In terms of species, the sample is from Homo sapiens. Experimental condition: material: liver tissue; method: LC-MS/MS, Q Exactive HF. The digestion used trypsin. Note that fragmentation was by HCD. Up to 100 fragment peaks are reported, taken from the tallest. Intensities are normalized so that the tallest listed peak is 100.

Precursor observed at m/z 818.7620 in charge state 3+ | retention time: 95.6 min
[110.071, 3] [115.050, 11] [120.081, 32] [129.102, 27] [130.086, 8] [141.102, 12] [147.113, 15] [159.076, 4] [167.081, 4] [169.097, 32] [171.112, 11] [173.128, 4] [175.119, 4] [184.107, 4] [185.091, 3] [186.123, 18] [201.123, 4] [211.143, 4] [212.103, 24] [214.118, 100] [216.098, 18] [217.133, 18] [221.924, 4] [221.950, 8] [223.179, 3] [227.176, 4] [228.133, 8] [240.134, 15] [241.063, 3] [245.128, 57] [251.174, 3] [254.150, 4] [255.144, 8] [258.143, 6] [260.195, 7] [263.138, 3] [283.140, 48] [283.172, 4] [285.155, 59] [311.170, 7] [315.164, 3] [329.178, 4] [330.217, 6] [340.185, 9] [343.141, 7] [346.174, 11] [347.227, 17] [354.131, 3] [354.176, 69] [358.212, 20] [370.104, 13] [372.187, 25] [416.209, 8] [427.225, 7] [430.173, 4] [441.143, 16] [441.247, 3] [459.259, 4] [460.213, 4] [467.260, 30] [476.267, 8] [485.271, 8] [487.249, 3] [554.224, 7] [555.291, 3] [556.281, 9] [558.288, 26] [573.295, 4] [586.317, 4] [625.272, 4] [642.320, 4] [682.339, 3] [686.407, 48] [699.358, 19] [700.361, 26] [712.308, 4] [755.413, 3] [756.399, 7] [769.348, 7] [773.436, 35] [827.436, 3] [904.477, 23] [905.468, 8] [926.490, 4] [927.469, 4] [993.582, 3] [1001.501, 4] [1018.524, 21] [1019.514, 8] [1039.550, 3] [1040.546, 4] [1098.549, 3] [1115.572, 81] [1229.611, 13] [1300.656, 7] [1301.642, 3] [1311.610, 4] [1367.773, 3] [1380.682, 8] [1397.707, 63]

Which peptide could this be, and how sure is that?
{"(+43.01)-AVASLNTPFIPANPNMSPLESIK": 0.99}

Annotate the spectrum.
y1	147.113
y2	260.195
y3	347.227
y4	476.267
y6	686.407
y7	773.436
y8	904.477
y9	1018.524
y10	1115.572
y10(2+)	558.288
y11	1229.611
y12	1300.656
y13	1397.707
y13(2+)	699.358
b1	115.050
b2	214.118
b3	285.155
b4	372.187
b5	485.271
b7	700.361
y1-18	129.102
y1-17	130.086
y9-17	1001.501
y10-17	1098.549
y12-17(2+)	642.320
y13-17	1380.682
b4-18	354.176
b5-18	467.260
b10-18	1039.550
b10-17	1040.546
a2	186.123
internal PA-28	141.102
internal AS	159.076
internal SP-18	167.081
internal PA	169.097
internal VA	171.112
internal SL-28	173.128
internal NP-28	184.107
internal SP	185.091
internal SL	201.123
internal IP	211.143
internal NP	212.103
internal NT	216.098
internal PF-28	217.133
internal LN	228.133
internal VAS-18	240.134
internal PF	245.128
internal VAS	258.143
internal PAN	283.140
internal LNT-18	311.170
internal SLN	315.164
internal LNT	329.178
internal PLE	340.185
internal PNM	343.141
internal TPF	346.174
internal PFI	358.212
internal PNMS	430.173
internal TPFI	459.259
internal PANPNM	625.272
immonium F	120.081

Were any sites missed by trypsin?
No site was missed.